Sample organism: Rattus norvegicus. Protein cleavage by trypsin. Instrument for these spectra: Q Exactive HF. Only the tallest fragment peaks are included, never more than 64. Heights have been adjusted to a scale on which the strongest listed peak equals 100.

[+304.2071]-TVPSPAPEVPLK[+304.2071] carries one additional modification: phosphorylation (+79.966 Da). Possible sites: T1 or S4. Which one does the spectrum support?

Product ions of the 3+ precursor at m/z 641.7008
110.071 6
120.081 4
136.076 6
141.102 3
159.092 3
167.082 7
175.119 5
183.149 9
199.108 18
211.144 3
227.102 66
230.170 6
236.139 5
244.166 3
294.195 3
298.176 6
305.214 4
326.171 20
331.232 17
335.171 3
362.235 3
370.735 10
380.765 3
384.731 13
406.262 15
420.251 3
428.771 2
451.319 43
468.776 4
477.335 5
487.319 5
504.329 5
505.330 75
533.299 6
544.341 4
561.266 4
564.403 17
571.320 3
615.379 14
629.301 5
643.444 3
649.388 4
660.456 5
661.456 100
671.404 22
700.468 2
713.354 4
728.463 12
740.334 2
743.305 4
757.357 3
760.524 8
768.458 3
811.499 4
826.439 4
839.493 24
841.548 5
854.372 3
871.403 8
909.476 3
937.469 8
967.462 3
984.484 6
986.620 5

The site that agrees with b1 at 406.262 and b2 at 505.330 is S4 and not T1. S4 carries the modification: [+304.2071]-TVPS[+79.9663]PAPEVPLK[+304.2071].

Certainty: 0.99
Explained peaks:
- int(PL-CO), 183.149
- int(PE-CO), 199.108
- int(PL), 211.144
- int(PE), 227.102
- cleaved tag, 305.214
- int(PEV), 326.171
- y3^2, 331.232
- y4^2, 380.765
- b1, 406.262
- y1, 451.319
- a2, 477.335
- b2-H2O, 487.319
- b2, 505.330
- y2, 564.403
- y3-H2O, 643.444
- y3, 661.456
- b4-H3PO4, 671.404
- y4, 760.524
- b5-H3PO4, 768.458
- b6-H3PO4, 839.493
- a6, 909.476
- b6, 937.469
- y6, 986.620